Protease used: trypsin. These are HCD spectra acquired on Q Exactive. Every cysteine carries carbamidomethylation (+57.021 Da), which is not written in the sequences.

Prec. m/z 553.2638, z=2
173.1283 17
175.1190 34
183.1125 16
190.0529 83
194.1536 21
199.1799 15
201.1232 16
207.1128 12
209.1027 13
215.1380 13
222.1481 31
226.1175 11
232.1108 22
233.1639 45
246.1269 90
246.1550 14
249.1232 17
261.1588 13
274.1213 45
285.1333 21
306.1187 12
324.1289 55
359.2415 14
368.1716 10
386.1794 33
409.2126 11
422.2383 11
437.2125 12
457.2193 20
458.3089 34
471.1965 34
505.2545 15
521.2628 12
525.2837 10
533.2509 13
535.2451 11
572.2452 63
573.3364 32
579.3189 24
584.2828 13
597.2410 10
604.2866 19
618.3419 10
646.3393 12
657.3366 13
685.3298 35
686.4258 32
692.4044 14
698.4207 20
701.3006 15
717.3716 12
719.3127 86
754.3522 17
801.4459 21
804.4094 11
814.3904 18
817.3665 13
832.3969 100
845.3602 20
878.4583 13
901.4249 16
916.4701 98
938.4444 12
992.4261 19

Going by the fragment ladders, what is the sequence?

Precursor m/z = 553.2638, charge = 2+, neutral mass = 1104.513 Da.

y-ion ladder, read starting at the C-terminus, from H2O plus a proton (19.018):
y1 175.1190: +156.1012 = R
y2 246.1550: +71.0360 = A
y3 359.2415: +113.0865 = L/I
y4 458.3089: +99.0674 = V
y5 573.3364: +115.0275 = D
y6 686.4258: +113.0894 = L/I
y7 801.4459: +115.0201 = D
y8 916.4701: +115.0242 = D
The gap from the last y ion to the whole peptide (MH+) is 189.05, which corresponds to M(+15.99) with the terminal +42.01

The peptide in the match is [Acetyl]-M[Oxidation]DDLDVLAR, at 1104.512 Da by calculation. Note that the steps do not separate L from I.

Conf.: 99%
Fragment ions: [(175.1190, "y1"), (246.1550, "y2"), (359.2415, "y3"), (458.3089, "y4"), (573.3364, "y5"), (686.4258, "y6"), (801.4459, "y7"), (916.4701, "y8"), (190.0529, "b1"), (521.2628, "precursor-CH4SO++")]